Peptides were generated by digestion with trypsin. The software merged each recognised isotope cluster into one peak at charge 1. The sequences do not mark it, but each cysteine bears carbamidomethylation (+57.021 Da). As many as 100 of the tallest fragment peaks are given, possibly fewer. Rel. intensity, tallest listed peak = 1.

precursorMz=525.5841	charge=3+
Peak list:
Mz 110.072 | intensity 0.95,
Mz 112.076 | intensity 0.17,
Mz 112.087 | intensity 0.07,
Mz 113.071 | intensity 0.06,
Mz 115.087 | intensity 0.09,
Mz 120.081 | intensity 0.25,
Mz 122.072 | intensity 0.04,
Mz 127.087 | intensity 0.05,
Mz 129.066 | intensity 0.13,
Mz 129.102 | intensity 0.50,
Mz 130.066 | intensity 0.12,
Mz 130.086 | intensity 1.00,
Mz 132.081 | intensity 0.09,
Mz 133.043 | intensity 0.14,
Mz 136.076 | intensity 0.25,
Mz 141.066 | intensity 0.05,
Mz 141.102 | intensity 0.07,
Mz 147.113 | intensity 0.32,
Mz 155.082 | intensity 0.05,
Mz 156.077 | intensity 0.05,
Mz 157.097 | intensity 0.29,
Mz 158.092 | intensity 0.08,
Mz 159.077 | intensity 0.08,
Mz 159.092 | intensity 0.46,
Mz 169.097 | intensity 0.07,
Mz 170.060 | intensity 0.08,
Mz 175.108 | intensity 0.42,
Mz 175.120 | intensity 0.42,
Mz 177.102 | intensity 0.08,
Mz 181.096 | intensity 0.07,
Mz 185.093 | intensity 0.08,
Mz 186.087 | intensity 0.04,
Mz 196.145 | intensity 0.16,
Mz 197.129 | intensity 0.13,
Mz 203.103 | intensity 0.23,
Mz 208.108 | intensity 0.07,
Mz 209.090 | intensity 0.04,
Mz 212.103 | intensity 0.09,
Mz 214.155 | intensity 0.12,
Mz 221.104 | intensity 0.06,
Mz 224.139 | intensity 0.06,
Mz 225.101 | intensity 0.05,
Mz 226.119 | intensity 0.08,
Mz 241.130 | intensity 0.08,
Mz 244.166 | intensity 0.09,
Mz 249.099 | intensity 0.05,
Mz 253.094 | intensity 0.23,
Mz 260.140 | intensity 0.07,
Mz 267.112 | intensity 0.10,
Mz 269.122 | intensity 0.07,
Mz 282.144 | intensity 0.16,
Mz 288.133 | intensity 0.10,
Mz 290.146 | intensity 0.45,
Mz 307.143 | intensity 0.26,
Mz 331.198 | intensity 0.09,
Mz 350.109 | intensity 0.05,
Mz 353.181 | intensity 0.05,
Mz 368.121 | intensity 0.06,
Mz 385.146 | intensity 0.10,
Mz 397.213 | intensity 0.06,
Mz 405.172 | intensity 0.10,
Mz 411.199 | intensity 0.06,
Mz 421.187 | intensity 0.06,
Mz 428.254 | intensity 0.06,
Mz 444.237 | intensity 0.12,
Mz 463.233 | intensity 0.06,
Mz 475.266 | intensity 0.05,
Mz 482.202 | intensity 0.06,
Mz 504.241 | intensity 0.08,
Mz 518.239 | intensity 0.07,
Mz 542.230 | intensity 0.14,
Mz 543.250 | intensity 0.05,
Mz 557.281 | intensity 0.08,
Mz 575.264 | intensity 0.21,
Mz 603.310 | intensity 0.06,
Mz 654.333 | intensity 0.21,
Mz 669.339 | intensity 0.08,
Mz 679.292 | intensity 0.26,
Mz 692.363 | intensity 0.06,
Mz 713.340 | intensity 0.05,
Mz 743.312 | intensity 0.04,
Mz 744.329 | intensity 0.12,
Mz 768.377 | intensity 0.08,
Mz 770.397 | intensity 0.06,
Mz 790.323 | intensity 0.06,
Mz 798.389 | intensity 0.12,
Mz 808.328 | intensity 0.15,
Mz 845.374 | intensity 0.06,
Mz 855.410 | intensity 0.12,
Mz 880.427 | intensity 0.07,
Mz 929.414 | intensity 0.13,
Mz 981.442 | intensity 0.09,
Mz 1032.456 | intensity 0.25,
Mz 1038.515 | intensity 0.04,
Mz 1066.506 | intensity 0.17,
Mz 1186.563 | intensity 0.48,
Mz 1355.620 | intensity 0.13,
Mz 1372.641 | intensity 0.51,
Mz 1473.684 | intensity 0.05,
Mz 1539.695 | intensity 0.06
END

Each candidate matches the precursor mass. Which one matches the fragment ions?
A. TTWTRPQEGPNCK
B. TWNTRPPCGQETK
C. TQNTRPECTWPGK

A (TTWTRPQEGPNCK). Compare the matched b and y ions: 11 for A, 3 for B and 2 for C.

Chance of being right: 0.99
Ions assigned: immonium R-NH3 (112.087); y1-H2O (129.102); y1-NH3 (130.086); immonium C(cam) (133.043); y1 (147.113); immonium W (159.092); a2 (175.108); b2-H2O (185.093); b2 (203.103); int(GPN) (269.122); y5^2 (288.133); y2 (307.143); y3 (421.187); int(WTR) (444.237); y4 (518.239); y5 (575.264); y8 (929.414); y10 (1186.563); y11-NH3 (1355.620); y11 (1372.641); y12 (1473.684)